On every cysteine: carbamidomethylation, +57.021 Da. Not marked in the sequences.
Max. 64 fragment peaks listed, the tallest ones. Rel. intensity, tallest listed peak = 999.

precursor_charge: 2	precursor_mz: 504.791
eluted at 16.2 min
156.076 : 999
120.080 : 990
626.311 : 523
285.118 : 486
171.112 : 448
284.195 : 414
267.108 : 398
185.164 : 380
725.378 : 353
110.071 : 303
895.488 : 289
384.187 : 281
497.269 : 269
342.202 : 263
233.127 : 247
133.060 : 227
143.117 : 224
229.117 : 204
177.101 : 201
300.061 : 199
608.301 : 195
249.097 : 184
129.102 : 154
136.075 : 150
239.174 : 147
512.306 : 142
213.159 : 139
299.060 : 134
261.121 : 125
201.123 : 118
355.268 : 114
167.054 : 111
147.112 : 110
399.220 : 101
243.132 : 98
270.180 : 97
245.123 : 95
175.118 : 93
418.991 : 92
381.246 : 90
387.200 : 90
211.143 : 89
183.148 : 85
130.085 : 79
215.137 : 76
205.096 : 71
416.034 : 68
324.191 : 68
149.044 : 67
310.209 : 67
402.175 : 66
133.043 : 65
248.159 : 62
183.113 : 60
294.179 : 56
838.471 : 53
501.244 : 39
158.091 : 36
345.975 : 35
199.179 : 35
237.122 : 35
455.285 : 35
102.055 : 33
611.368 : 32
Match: LGLVELVEH (confidence 99%)
Modified residues: none; Formula: C46H77N11O14; Calculated monoisotopic mass: 1007.5651 Da; Intensity explained: 60%; Backbone bonds with an ion: 8 of 8; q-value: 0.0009; Neutral mass: 1007.567 Da
Fragment assignments: 156.076: y1 | 285.118: y2 | 384.187: y3 | 497.269: y4 | 626.311: y5 | 725.378: y6 | 895.488: y8 | 171.112: b2 | 284.195: b3 | 512.306: b5 | 267.108: y2-H2O | 608.301: y5-H2O | 143.117: a2 | 185.164: LV-CO internal | 201.123: VE-CO internal | 213.159: LV internal | 215.137: EL-CO internal | 229.117: VE internal | 243.132: EL internal | 270.180: GLV internal | 324.191: LVE-H2O internal | 342.202: LVE internal | 399.220: GLVE internal | 455.285: LVEL internal | 102.055: immonium E | 110.071: immonium H

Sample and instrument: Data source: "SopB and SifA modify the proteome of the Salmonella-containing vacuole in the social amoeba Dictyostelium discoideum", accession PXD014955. Organisms in this study: Dictyostelium discoideum and Salmonella enterica subsp. enterica serovar Typhimurium str. 14028S. The sample: fraction: gel slice 6. The peptides result from digestion with trypsin. Acquisition: HCD on Q Exactive.